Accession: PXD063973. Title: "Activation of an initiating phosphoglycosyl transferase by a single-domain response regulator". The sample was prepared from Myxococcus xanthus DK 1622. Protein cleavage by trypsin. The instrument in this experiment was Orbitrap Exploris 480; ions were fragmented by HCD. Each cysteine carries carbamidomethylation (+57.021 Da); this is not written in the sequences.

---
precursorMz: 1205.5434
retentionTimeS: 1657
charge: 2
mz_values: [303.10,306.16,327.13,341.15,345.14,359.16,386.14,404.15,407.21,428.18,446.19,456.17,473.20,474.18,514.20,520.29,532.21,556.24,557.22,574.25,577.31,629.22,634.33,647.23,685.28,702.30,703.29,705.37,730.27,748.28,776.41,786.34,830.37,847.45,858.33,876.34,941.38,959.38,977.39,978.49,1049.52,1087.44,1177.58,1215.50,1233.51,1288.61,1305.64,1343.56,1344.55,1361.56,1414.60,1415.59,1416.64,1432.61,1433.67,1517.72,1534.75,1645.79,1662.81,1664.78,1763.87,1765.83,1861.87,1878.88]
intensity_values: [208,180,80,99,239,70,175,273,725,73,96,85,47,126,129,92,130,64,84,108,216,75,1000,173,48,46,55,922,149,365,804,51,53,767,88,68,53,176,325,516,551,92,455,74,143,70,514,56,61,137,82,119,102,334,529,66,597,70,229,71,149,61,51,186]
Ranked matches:
#1 [Acetyl]-METQDTQTQQQAMAAAGGITMR, probability 0.99
Elemental formula: C95H160N30O37S3 | Monoisotopic mass: 2409.0723 Da | Precursor error: -0.0 ppm | Intensity explained: 89% | Backbone bonds with an ion: 19 of 21 | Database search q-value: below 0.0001 | From protein: Small ribosomal subunit protein uS2 (rpsB, A0A7Y4IPI6) | Order not shown by the fragments: M1-E2, M21-R22
What each peak is:
b2 303.10
y2 306.16
int TQD-H2O 327.13
int ETQ-H2O 341.15
int TQD 345.14
int ETQ 359.16
b3-H2O 386.14
b3 404.15
y3 407.21
int TQDT 446.19
int QDTQ 473.20
int ETQD 474.18
b4-H2O 514.20
y4 520.29
b4 532.21
y5 577.31
b5-H2O 629.22
y6 634.33
b5 647.23
y7 705.37
b6-H2O 730.27
b6 748.28
y8 776.41
y9 847.45
b7-H2O 858.33
b7 876.34
b8-H2O 959.38
b8 977.39
y10 978.49
y11 1049.52
b9-H2O 1087.44
y12 1177.58
b10-H2O 1215.50
b10 1233.51
y13-NH3 1288.61
y13 1305.64
b11-H2O 1343.56
b11-NH3 1344.55
b11 1361.56
b12-H2O 1414.60
b12-H2O 13C 1415.59
b12 1432.61
y15-NH3 1517.72
y15 1534.75
y16-NH3 1645.79
y16 1662.81
y17 1763.87
y18-NH3 1861.87
y18 1878.88